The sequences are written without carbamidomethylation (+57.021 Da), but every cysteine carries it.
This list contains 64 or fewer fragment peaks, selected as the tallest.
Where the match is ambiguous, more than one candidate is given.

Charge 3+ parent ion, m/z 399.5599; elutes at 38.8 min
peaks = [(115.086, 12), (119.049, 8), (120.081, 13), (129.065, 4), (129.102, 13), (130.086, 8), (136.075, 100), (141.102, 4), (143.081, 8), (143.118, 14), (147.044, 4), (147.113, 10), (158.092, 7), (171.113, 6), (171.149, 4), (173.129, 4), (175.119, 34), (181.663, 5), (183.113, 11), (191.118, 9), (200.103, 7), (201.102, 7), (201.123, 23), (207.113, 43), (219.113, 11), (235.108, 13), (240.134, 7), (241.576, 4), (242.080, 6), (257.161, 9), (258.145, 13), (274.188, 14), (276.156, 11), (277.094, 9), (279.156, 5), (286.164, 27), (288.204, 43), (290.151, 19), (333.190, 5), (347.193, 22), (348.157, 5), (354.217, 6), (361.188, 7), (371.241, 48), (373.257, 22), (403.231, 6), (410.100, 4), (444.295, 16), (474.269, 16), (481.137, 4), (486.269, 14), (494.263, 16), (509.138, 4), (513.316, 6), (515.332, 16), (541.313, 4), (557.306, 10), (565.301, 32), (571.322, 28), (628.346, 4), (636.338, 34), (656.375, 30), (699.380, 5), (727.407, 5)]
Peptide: AAPVSSLPAEVR 0.99
Mods: none; Formula: C52H89N15O17; Error: +1.5 ppm; Bonds covered: 7 of 11; Organism: Mycobacterium tuberculosis; Precursor neutral mass: 1195.658 Da
Fragment assignments:
175.12,y_1
274.19,y_2
403.23,y_3
474.27,y_4
571.32,y_5
286.16,y_5++
143.08,b_2
240.13,b_3
158.09,y_1-NH3
257.16,y_2-NH3
115.09,a_2
Apparently also in the isolation window: YAAFAEK, charge 2, m/z 400.20; its peaks: y_1 147.11, b_2 235.11, y_2 276.16, y_3 347.19, y_4 494.26, y_5 565.30, y_6 636.34

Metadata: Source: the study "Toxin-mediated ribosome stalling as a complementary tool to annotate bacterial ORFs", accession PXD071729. The sample material stems from Mycobacterium tuberculosis H37Rv. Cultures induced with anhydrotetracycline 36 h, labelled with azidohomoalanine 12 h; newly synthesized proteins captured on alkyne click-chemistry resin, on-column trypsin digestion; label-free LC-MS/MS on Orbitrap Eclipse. The protease used was trypsin. The mass spectrometer used for acquisition was Orbitrap Eclipse.